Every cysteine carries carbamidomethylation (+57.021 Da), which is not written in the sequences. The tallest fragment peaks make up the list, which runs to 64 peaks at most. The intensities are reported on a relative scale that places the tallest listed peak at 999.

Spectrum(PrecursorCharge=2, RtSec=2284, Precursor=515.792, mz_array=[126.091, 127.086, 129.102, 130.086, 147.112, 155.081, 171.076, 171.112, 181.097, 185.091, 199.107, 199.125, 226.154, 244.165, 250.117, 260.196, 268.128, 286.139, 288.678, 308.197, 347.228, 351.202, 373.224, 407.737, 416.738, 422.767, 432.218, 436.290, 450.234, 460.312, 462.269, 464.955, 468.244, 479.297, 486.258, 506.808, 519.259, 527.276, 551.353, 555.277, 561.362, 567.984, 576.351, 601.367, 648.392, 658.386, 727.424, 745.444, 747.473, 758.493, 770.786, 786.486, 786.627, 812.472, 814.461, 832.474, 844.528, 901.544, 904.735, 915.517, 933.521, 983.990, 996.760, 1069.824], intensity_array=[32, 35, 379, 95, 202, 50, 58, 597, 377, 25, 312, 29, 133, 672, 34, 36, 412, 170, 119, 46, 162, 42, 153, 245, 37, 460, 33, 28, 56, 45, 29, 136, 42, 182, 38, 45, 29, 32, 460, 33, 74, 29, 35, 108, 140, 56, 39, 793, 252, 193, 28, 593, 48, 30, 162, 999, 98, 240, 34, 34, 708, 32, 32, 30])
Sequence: PTSPSTLSLK, 99%
Intensity explained: 57%
Bonds covered: 9 of 9
Source protein: Bridging integrator 2 (BIN2, Q9UBW5)
Position in protein: 278-287
Neutral mass: 1029.569 Da
Residues whose order the peaks leave open: none
Fragment matches:
129.102,y1-H2O
130.086,y1-NH3
147.112,y1
171.112,a2
181.097,b2-H2O
185.091,int. SP
199.107,b2
260.196,y2
268.128,b3-H2O
286.139,b3
347.228,y3
373.224,y7^2+
407.737,y8-H2O^2+
416.738,y8^2+
460.312,y4
486.258,int. PSTLS
561.362,y5
648.392,y6
745.444,y7
814.461,y8-H2O
832.474,y8
915.517,y9-H2O
933.521,y9

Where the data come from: Material from Homo sapiens was analysed. The fragments were produced by HCD.